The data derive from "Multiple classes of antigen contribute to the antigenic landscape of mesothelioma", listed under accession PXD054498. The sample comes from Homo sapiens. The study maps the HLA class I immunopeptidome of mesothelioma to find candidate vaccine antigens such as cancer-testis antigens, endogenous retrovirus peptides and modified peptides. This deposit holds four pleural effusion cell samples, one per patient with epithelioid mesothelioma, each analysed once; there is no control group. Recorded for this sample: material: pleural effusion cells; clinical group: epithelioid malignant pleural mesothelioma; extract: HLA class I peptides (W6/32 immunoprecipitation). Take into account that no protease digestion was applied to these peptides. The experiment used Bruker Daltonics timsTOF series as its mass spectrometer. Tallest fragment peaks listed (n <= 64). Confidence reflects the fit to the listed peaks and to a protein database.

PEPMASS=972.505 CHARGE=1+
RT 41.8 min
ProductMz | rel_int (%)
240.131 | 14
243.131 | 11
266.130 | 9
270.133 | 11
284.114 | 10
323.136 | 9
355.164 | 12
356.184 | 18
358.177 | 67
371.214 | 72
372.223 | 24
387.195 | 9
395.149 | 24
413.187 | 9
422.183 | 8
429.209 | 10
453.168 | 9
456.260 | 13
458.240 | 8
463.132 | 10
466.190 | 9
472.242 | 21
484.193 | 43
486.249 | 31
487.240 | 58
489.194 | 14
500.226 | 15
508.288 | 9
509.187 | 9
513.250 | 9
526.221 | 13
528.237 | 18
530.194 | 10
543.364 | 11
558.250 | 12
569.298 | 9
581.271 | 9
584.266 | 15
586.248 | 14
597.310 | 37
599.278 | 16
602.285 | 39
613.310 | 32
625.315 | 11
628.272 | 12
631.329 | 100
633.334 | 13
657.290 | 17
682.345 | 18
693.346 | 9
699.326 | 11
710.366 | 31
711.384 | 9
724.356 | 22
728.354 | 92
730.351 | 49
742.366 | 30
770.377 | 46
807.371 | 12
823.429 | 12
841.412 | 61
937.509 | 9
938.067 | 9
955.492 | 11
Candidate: MIIEDPAAL
Probability correct: 0.99
Modified residues: none | Chemical formula: C43H73N9O14S | From protein: HMG box transcription factor BBX (BBX, Q8WY36) | Protein positions: 436-444
Identified fragments: {"y7": 728.354, "y4": 371.214, "b8": 841.412, "b4": 487.240, "b7": 770.377, "b5": 602.285, "y6-H2O": 597.310, "y7-H2O": 710.366, "y5": 486.249, "a7": 742.366, "y4 isotope": 372.223, "b5-H2O": 584.266, "int(PAA)": 240.131, "b8-H2O": 823.429, "precursor-NH3": 955.492, "b6": 699.326}